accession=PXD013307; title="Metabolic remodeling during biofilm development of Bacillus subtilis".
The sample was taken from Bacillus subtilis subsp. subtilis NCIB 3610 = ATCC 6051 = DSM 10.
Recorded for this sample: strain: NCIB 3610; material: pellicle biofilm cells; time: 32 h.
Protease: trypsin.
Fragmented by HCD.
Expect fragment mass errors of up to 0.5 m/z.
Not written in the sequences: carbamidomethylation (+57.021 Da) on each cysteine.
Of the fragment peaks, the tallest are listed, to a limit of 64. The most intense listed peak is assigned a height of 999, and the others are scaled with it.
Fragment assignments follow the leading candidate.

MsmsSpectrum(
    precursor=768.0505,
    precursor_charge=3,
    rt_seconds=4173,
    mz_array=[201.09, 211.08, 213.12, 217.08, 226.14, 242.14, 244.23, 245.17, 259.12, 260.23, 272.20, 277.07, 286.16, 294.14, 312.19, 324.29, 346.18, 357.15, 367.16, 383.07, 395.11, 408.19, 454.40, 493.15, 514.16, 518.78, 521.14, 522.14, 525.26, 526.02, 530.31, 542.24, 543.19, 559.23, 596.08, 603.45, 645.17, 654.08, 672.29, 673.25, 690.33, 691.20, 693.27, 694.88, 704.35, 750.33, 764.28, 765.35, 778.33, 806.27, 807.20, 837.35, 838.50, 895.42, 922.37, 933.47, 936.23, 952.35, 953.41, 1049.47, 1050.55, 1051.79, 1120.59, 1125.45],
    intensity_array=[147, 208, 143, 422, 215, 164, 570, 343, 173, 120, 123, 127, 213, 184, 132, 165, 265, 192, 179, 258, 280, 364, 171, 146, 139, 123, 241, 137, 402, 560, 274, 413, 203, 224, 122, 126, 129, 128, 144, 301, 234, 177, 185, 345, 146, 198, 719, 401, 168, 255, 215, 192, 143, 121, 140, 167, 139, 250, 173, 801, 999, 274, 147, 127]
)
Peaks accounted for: 244.23 [y2 +PK], 357.15 [y3 +L], 764.28 [y6 +PFY], 895.42 [y7 +M], 952.35 [y8 +G], 1049.47 [y9 +P], 525.26 [y9^2], 1120.59 [y10 +A], 242.14 [b2 +QL], 559.23 [b5 +GLF], 690.33 [b6 +M], 837.35 [b7 +F], 704.35 [b13^2], 226.14 [y2-18], 395.11 [b4-17], 542.24 [b5-17], 672.29 [b6-18], 673.25 [b6-17], 765.35 [y6 13C], 953.41 [y8 13C]
Likeliest peptide: QLGLFMFSEEAPGMPFYLPK (prob. 99%)
Calculated mass: 2301.1214 Da
Precursor error: +3.6 ppm
Protein: Threonine--tRNA ligase 2 (thrZ, P18256)
Position in protein: 252-271
Species: Bacillus subtilis
Measured neutral mass: 2301.130 Da
Order not fixed by the main ion series: Q1-L2, G3-F5, S8-E10, P15-Y17, P19-K20